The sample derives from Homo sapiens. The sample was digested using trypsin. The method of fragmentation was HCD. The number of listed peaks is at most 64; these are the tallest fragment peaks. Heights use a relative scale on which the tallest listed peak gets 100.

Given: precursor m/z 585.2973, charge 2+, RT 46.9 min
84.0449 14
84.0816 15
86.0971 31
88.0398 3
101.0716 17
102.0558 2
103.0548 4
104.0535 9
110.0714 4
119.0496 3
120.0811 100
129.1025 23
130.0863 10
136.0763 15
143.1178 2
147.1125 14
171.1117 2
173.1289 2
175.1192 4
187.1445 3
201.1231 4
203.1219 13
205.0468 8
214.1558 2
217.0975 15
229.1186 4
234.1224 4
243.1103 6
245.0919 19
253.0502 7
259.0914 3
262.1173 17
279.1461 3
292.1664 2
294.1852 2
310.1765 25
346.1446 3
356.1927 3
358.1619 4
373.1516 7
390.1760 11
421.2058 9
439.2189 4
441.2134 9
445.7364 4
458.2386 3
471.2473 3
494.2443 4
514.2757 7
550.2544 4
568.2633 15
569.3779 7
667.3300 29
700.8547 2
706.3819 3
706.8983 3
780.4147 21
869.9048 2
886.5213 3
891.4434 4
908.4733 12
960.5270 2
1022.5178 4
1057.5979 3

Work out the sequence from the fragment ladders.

The precursor is at m/z 585.2973, its charge is 2+, and its neutral mass is 1168.580 Da.

y-ion series, C-terminus onward, starting at 19.018 (water plus a proton):
y1 147.1125: +128.0947 = K
y2 310.1765: +163.0640 = Y
y3 439.2189: +129.0424 = a mass that would fit E
y4 568.2633: +129.0444 = E
y5 667.3300: +99.0667 = V
y6 780.4147: +113.0847 = L/I
y7 908.4733: +128.0586 = Q
y8 1022.5178: +114.0445 = N
Whole peptide (MH+) minus the last y ion: 147.07 = F

b series read N-terminus first; origin at a proton (1.007):
b2 262.1173: +261.1100 = maybe F + N; order not shown
b3 390.1760: +128.0587 = Q

The steps fix FNQLVE[129.0424 Da]YK, where a mass stands for residues that they leave open. Leu and Ile weigh the same, so both are written L.

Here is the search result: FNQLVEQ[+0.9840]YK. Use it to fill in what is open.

Q[+0.9840] accounts for the 129.0424 gap (calc. 129.043).
Its calculated mass is 1168.576 Da, and the precursor gives 1168.580.

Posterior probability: 99%
Labelled peaks:
84.0449: immonium E-H2O
84.0816: immonium K-NH3
86.0971: immonium L/I
101.0716: immonium Q
102.0558: immonium E
120.0811: immonium F
129.1025: y1-H2O
130.0863: y1-NH3
136.0763: immonium Y
147.1125: y1
201.1231: internal VE-CO
229.1186: internal VE
234.1224: a2
243.1103: internal NQ
245.0919: b2-NH3
259.0914: internal EQ[+0.9840]
262.1173: b2
292.1664: y2-H2O
310.1765: y2
356.1927: internal NQL
358.1619: internal VEQ[+0.9840]
373.1516: b3-NH3
390.1760: b3
421.2058: y3-H2O
439.2189: y3
445.7364: y7-H2O 2+
471.2473: internal LVEQ[+0.9840]
550.2544: y4-H2O
568.2633: y4
667.3300: y5
780.4147: y6
891.4434: y7-NH3
908.4733: y7
1022.5178: y8